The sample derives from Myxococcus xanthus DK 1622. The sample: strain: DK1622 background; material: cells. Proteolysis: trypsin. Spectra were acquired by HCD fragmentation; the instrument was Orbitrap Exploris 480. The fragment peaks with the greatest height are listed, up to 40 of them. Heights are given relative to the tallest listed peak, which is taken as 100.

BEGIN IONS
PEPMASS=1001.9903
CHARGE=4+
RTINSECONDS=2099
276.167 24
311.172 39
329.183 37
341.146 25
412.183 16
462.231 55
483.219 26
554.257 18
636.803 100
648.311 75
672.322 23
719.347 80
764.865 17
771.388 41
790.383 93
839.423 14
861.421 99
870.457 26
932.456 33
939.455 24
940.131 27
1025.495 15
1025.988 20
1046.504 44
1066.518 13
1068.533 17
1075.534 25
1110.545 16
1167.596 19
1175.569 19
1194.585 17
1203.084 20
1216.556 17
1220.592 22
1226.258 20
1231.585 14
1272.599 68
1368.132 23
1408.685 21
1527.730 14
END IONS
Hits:
- NTLPEGAQASVVDFDLQAVGGHLSAGPTPENAAAAWGETR (90%)
Chemical formula: C173H266N50O60
Matched intensity: 74%
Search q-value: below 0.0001
Source protein: Right handed beta helix domain-containing protein (MXAN_7112, Q1CWJ8)
Taxon: Myxococcus xanthus
Neutral mass: 4003.932 Da
Assignments: 276.167 [y2]; 311.172 [b3-H2O]; 329.183 [b3]; 341.146 [int. PEN]; 412.183 [int. PENA]; 462.231 [y4]; 483.219 [int. PEGAQ]; 554.257 [int. PEGAQA]; 636.803 [y12++]; 648.311 [y5]; 719.347 [y6]; 790.383 [y7]; 861.421 [y8]; 932.456 [y9]; 1025.495 [y21++]; 1025.988 [y21++ M+1]; 1046.504 [y10]; 1066.518 [y22-NH3++]; 1068.533 [b11]; 1110.545 [y23++]; 1167.596 [b12]; 1226.258 [y37+++]; 1272.599 [y12]; 1527.730 [y15]